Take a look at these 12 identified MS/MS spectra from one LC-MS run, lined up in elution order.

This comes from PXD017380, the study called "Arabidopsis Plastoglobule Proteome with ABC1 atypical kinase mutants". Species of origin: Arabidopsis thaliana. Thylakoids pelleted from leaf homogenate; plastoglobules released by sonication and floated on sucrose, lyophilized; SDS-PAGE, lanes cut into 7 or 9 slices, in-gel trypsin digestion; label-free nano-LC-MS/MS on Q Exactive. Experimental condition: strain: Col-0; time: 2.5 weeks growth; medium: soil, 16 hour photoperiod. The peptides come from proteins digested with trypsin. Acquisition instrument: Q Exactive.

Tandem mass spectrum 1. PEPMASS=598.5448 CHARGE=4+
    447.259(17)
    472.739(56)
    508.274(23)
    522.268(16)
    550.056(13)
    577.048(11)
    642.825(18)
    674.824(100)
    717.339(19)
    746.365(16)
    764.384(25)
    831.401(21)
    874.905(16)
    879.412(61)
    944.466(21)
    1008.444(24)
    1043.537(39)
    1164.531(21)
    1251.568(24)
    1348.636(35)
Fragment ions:
447.259 → y4
764.384 → y7 +STE
879.412 → y8 +D
1008.444 → y9 +E
1164.531 → y11 +GV
1251.568 → y12 +S
1348.636 → y13 +P
674.824 → y13²⁺
717.339 → b6
944.466 → b8 +LN
472.739 → b8²⁺
1043.537 → b9 +V
522.268 → b9²⁺
642.825 → b12²⁺ +PSG
746.365 → y7-H2O
Candidates:
  LEEAHHLNVPSGVEDSTEKDGK (confidence 0.90)

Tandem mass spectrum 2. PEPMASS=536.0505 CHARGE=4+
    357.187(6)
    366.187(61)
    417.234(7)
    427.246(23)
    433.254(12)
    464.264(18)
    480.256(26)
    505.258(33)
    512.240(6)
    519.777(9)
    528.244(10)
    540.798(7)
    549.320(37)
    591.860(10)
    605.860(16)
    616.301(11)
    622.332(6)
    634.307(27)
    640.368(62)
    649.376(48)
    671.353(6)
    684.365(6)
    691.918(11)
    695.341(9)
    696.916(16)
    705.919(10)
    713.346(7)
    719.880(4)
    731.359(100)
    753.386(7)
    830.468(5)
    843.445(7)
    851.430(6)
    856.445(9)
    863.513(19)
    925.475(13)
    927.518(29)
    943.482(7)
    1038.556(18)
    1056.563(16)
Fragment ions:
505.258 → y5
634.307 → y6 +E
731.359 → y7 +P
366.187 → y7²⁺
843.445 → y16²⁺
863.513 → b8
549.320 → b10²⁺ +PH
605.860 → b11²⁺ +L
649.376 → b12²⁺ +S
433.254 → b12³⁺
705.919 → b13²⁺ +I
616.301 → y6-H2O
713.346 → y7-H2O
540.798 → b10-NH3²⁺
640.368 → b12-H2O²⁺
696.916 → b13-H2O²⁺
Candidates:
  KILTAAQHPHLSIPETEAGK (confidence 0.90)

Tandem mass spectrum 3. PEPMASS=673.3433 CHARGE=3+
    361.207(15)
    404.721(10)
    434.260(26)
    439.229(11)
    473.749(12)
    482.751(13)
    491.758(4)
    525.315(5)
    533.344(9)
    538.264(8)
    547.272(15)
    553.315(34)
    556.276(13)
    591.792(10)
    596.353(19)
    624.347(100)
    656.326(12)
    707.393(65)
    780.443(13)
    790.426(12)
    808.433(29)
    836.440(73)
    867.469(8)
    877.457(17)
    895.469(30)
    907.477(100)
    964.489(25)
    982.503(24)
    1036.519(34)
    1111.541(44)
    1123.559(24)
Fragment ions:
434.260 → y4
707.393 → y7 +SSV
836.440 → y8 +E
907.477 → y9 +A
1036.519 → y10 +E
1123.559 → y11 +S
553.315 → b5
624.347 → b6 +A
361.207 → b7²⁺ +P
808.433 → b8 +S
404.721 → b8²⁺
895.469 → b9 +S
982.503 → b10 +S
491.758 → b10²⁺
1111.541 → b11 +E
556.276 → b11²⁺
591.792 → b12²⁺ +A
790.426 → b8-H2O
877.457 → b9-H2O
439.229 → b9-H2O²⁺
964.489 → b10-H2O
482.751 → b10-H2O²⁺
547.272 → b11-H2O²⁺
525.315 → a5
596.353 → a6
780.443 → a8
867.469 → a9
Candidates:
  GRPIEAPSSSEAESSVLSSK (confidence 0.99)

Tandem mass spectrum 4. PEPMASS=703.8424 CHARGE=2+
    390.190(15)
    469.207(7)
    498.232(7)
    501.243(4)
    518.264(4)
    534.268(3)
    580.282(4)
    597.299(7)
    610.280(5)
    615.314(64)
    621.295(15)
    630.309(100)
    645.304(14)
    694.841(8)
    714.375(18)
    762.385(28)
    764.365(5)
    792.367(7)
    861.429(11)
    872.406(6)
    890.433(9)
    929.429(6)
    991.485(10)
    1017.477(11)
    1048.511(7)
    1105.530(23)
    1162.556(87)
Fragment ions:
518.264 → y5
615.314 → y6 +P
762.385 → y7 +F
890.433 → y8 +Q
991.485 → y9 +T
1048.511 → y10 +G
1105.530 → y11 +G
1162.556 → y12 +G
630.309 → y13²⁺ +P
645.304 → b7
792.367 → b8 +F
1017.477 → b10 +PQ
501.243 → y5-NH3
597.299 → y6-H2O
621.295 → y13-H2O²⁺
872.406 → b9-NH3
694.841 → prec-H2O²⁺
469.207 → int PQGAD
498.232 → int PGGGTQ
Candidates:
  FPGGGTQFPQGADK (confidence 0.99)

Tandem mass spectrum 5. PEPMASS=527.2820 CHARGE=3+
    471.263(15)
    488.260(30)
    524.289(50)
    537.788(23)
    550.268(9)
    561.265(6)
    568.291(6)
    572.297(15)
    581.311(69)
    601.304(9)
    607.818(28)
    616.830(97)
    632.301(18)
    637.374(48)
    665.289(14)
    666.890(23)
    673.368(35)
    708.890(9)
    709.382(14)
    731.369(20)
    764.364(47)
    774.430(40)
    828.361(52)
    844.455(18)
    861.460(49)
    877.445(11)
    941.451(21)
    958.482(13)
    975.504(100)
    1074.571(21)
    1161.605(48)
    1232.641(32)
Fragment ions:
524.289 → y4
637.374 → y5 +I
774.430 → y6 +H
861.460 → y7 +S
975.504 → y8 +N
488.260 → y8²⁺
1074.571 → y9 +V
537.788 → y9²⁺
1161.605 → y10 +S
581.311 → y10²⁺
1232.641 → y11 +A
616.830 → y11²⁺
673.368 → y12²⁺ +I
708.890 → y13²⁺ +A
958.482 → y8-NH3
572.297 → y10-H2O²⁺
607.818 → y11-H2O²⁺
601.304 → b11-H2O²⁺
Candidates:
  YAIASVNSHIYSVR (confidence 0.99)

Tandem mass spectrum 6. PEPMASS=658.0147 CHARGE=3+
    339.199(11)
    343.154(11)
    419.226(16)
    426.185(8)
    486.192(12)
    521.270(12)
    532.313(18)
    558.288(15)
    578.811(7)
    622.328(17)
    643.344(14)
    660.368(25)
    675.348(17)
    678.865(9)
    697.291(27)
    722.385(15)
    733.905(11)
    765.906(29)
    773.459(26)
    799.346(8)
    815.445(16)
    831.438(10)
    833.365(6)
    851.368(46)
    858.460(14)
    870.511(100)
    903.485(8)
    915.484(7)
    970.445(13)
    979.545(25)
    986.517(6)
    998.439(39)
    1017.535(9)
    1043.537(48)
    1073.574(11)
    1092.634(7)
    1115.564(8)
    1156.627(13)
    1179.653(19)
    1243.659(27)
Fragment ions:
521.270 → y5
858.460 → y8 +SLH
1043.537 → y10 +GQ
1156.627 → y11 +L
578.811 → y11²⁺
1243.659 → y12 +S
622.328 → y12²⁺
678.865 → y13²⁺ +L
722.385 → y14²⁺ +S
765.906 → y15²⁺ +S
815.445 → y16²⁺ +V
915.484 → y18²⁺ +AE
986.517 → b11
1179.653 → y12-CH4SO
733.905 → y15-CH4SO²⁺
Candidates:
  AAAEVSSLSLGQSLHGM(+15.99)AVK (confidence 0.99)

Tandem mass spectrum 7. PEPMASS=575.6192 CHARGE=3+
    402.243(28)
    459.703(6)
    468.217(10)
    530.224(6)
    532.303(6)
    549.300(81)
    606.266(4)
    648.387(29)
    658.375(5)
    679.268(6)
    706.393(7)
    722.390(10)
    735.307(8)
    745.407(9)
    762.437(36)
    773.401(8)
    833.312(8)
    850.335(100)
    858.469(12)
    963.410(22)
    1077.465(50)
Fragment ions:
402.243 → y3 +VQR
648.387 → y5 +VF
762.437 → y6 +N
606.266 → b5
735.307 → b6 +E
850.335 → b7 +D
963.410 → b8 +I
1077.465 → b9 +N
745.407 → y6-NH3
833.312 → b7-NH3
530.224 → b9-H2O²⁺
Candidates:
  GNYRDEDINVFVQR (confidence 0.90)

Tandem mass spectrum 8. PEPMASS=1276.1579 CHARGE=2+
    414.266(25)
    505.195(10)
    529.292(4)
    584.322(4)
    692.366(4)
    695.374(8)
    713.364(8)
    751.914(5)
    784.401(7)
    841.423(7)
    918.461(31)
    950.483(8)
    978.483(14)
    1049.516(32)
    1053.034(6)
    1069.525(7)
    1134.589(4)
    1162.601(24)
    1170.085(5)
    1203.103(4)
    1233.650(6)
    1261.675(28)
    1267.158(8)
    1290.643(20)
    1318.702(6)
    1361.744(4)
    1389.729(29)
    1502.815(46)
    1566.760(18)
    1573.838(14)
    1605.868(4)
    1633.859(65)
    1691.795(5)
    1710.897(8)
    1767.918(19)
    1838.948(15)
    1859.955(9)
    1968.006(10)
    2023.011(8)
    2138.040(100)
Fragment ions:
692.366 → y6
918.461 → y8 +PE
1290.643 → y12
1573.838 → y15 +ALV
1710.897 → y16 +H
1767.918 → y17 +G
1838.948 → y18 +A
1968.006 → y19 +E
1053.034 → y20²⁺ +H
1170.085 → y22²⁺ +AY
584.322 → b5
713.364 → b6 +E
784.401 → b7 +A
841.423 → b8 +G
978.483 → b9 +H
1049.516 → b10 +A
1162.601 → b11 +L
1261.675 → b12 +V
1318.702 → b13 +G
1389.729 → b14 +A
695.374 → b14²⁺
1502.815 → b15 +L
751.914 → b15²⁺
1633.859 → b16 +M
1859.955 → b18 +PE
2023.011 → b19 +Y
2138.040 → b20 +D
1069.525 → b20²⁺
1203.103 → b23²⁺ +PVA
950.483 → a9
1361.744 → a14
1605.868 → a16
1267.158 → prec-H2O²⁺
505.195 → int PEYD
Candidates:
  LVAYHEAGHALVGALMPEYDPVAK (confidence 0.99)

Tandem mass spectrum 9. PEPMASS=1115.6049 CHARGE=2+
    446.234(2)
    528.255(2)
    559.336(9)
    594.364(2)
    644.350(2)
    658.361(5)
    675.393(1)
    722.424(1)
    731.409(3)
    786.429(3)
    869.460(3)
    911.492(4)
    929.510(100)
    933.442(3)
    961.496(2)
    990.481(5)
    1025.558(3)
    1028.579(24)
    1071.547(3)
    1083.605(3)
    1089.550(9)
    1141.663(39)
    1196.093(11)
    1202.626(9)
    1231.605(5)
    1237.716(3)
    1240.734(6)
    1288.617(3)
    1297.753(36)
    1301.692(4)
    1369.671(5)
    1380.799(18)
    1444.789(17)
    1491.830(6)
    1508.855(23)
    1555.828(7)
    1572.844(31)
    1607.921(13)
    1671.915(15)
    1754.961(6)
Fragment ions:
731.409 → y7
929.510 → y9 +PT
1028.579 → y10 +V
1141.663 → y11 +L
1240.734 → y12 +V
1297.753 → y13 +G
1444.789 → y14 +M(+15.99)
1572.844 → y15 +Q
1671.915 → y16 +V
658.361 → b6
786.429 → b7 +Q
990.481 → b9 +M(+15.99)G
1089.550 → b10 +V
1202.626 → b11 +L
1301.692 → b12 +V
911.492 → y9-H2O
1380.799 → y14-CH4SO
1508.855 → y15-CH4SO
1555.828 → y15-NH3
1607.921 → y16-CH4SO
1754.961 → y17-CH4SO
594.364 → b6-CH4SO
722.424 → b7-CH4SO
869.460 → b8-CH4SO
1071.547 → b10-H2O
1083.605 → prec-CH4SO²⁺
Candidates:
  VLQAM(+15.99)VQM(+15.99)GVLVPTGDLTAVR (confidence 0.90)

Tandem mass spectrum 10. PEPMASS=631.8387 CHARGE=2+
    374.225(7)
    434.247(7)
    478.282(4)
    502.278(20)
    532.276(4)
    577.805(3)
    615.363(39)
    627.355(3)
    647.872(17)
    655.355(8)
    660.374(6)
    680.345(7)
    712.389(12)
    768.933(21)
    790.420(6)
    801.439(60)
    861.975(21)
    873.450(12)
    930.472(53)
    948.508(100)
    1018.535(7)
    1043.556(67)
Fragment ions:
502.278 → y4
615.363 → y5 +L
801.439 → y6 +W
948.508 → y7 +F
Candidates:
  GSGIFWLQQAR (confidence 0.90)

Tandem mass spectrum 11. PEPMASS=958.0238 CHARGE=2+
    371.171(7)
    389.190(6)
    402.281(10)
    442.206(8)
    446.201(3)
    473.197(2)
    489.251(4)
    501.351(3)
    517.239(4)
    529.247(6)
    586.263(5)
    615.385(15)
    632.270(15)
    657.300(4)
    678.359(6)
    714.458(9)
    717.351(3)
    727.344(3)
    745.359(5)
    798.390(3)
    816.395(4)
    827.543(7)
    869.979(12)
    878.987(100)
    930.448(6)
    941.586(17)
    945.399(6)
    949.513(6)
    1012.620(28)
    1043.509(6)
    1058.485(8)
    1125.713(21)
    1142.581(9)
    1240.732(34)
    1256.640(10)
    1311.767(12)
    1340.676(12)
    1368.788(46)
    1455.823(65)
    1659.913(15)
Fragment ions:
615.385 → y6
714.458 → y7 +V
827.543 → y8 +L
941.586 → y9 +N
1012.620 → y10 +A
1125.713 → y11 +L
1240.732 → y12 +D
1311.767 → y13 +A
1368.788 → y14 +G
1455.823 → y15 +S
1659.913 → y17 +GF
878.987 → y18²⁺ +P
869.979 → y18-H2O²⁺
442.206 → b5-H2O
529.247 → b6-H2O
586.263 → b7-H2O
657.300 → b8-H2O
949.513 → prec-NH3²⁺
517.239 → int PGFSGA
Candidates:
  GTPGFSGADLANLVNVAALK (confidence 0.99)

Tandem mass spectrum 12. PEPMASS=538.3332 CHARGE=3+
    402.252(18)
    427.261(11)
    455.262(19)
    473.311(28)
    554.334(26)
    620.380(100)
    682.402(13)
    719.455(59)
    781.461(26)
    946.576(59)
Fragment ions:
473.311 → y5
620.380 → y6 +F
719.455 → y7 +V
946.576 → y10 +GGL
554.334 → b7
781.461 → b10 +IGG
Candidates:
  VLVAGGGIGGLVFALAAK (confidence 0.90)